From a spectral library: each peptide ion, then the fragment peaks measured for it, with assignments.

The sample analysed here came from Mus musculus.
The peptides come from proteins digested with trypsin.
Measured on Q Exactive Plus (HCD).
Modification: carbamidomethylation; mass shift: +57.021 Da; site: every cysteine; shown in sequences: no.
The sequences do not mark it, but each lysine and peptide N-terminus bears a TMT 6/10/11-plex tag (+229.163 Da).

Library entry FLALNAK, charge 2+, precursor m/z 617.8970
110.071, int 83
120.081, int 37 "immonium F"
136.075, int 56
158.092, int 28
173.149, int 50
175.118, int 55
175.156, int 39
176.159, int 55
186.153, int 34
188.159, int 75
228.134, int 35
230.169, int 1000 "intact tag"
248.180, int 57
262.162, int 62
278.113, int 27
294.161, int 118
308.158, int 49
310.671, int 30
319.184, int 23
321.155, int 27
333.180, int 167
342.670, int 29
349.242, int 191 "a1"
351.182, int 83
358.229, int 25
362.205, int 25
365.180, int 346
367.213, int 24
376.274, int 195 "y1"
377.237, int 403 "b1"
389.724, int 24
390.198, int 53
399.212, int 23
407.724, int 54
414.253, int 17
421.722, int 59
433.296, int 42
447.311, int 154 "y2"
462.327, int 57 "a2"
490.321, int 290 "b2"
503.283, int 47
533.365, int 31 "a3"
544.328, int 24 "y3-NH3"
561.356, int 438 "b3"
579.719, int 24
609.389, int 27 "prec-NH3++"
615.315, int 29
671.350, int 31
674.439, int 286 "b4"
745.474, int 158 "y5"
785.388, int 52
788.482, int 106 "b5"
858.558, int 96 "y6"
877.531, int 33
898.471, int 74
1005.632, int 42
1006.630, int 47
1011.558, int 37
1059.647, int 25
1060.639, int 27
1061.642, int 27
1076.665, int 87
1077.665, int 138
1078.665, int 154
Confidence: near certain, 99%